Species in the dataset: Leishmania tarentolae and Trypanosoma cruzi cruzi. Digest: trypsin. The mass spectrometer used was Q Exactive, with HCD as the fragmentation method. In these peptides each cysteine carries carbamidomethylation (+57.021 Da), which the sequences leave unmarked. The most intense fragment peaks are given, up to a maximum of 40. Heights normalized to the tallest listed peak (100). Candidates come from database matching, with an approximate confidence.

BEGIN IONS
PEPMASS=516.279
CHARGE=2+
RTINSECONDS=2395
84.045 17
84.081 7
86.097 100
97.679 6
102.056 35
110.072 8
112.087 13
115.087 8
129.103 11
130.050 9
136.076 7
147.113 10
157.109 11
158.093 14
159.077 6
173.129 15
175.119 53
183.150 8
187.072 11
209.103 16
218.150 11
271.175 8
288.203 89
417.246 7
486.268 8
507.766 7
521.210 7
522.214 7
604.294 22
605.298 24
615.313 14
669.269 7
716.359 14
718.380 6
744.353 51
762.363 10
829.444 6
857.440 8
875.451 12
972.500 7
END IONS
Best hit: RLSEEELR
Confidence in the match: 99%
Other candidates: none
Modifications: none | Chemical formula: C42H74N14O16 | Calculated monoisotopic mass: 1030.5407 Da | Matched intensity: 69% | Cleavages seen: 6 of 7 | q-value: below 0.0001 | Protein match: DUF4460 domain-containing protein (LtaPh_2619800, A0A640KJ79) | Taxon: Leishmania tarentolae | Order not shown by the fragments: S3-E4
Labelled peaks: y1 (175.119) | y2 (288.203) | y3 (417.246) | y6 (762.363) | y7 (875.451) | b4 (486.268) | b5 (615.313) | b6 (744.353) | b7 (857.440) | y1-H2O (157.109) | y1-NH3 (158.093) | y2-NH3 (271.175) | a6 (716.359) | a7 (829.444) | precursor-NH3 2+ (507.766) | E-H2O immonium (84.045) | L/I immonium (86.097) | E immonium (102.056) | R-NH3 immonium (112.087)